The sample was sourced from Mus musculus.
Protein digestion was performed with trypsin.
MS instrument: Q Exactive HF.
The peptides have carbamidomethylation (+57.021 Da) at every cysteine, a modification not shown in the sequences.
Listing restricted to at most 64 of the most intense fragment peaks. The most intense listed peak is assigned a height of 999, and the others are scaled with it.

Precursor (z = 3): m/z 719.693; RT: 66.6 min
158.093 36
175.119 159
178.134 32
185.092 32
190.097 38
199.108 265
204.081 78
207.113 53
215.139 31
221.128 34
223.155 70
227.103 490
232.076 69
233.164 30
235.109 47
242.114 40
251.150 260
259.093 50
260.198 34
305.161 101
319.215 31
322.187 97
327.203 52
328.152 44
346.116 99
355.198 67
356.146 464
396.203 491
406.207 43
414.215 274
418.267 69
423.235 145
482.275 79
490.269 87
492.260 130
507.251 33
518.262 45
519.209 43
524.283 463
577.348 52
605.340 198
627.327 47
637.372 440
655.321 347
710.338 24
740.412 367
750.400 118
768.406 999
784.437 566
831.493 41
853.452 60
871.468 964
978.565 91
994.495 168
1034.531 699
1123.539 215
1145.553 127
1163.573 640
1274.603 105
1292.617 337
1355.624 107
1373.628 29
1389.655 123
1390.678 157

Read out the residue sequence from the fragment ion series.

The neutral mass of the precursor (m/z 719.693, 3+) is 2156.057 Da.

y ions read from the C-terminal end; the starting point is water plus a proton (19.018):
y1 175.119: +156.101 = R
y2 322.187: +147.068 = F
y3 423.235: +101.048 = T
y4 524.283: +101.048 = T
y5 637.372: +113.089 = L/I
y6 784.437: +147.065 = F
y7 871.468: +87.031 = S
y8 1034.531: +163.063 = Y
y9 1163.573: +129.042 = E
y10 1292.617: +129.044 = E
Gap from the last y ion to MH+: 864.45 = a gap, left open

Take a proton (1.007) as the start and read the b series from the N-terminus:
b2 251.150: +250.143 = possibly H + L/I
b3 414.215: +163.065 = Y
b 655.321: +241.106 = a gap, left open
b 768.406: +113.085 = L/I
b 994.495: +226.089 = possibly E + P
b 1123.539: +129.044 = E
b 1373.628: +250.089 = possibly S + Y

b 768.406 plus y 1292.617 differs from the neutral mass plus two protons by 97.05 = P

Partial sequence: [250.143]Y[241.106]LPEEYSFLTTFR. L stands for leucine or isoleucine, which have the same mass.

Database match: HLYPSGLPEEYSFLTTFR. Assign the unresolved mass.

HL weighs 250.143, for the gap of 250.143.
PSG weighs 241.106, for the gap of 241.106.
The whole peptide comes to 2156.058 Da, against 2156.057 measured.

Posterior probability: 0.99
Marked peaks:
158.093 y_1-NH3
175.119 y_1
185.092 internal PS
199.108 internal PE-CO
207.113 internal SF-CO
215.139 internal LT
223.155 a_2
227.103 internal PE
235.109 internal SF
242.114 internal PSG
251.150 b_2
259.093 internal EE
305.161 y_2-NH3
322.187 y_2
355.198 internal PSGL
356.146 internal PEE
396.203 b_3-H2O
406.207 y_3-NH3
414.215 b_3
423.235 y_3
507.251 y_4-NH3
519.209 internal PEEY
524.283 y_4
627.327 a_6
637.372 y_5
655.321 b_6
740.412 a_7
750.400 b_7-H2O
768.406 b_7
784.437 y_6
853.452 y_7-H2O
871.468 y_7
994.495 b_9
1034.531 y_8
1123.539 b_10
1145.553 y_9-H2O
1163.573 y_9
1274.603 y_10-H2O
1292.617 y_10
1355.624 b_12-H2O
1373.628 b_12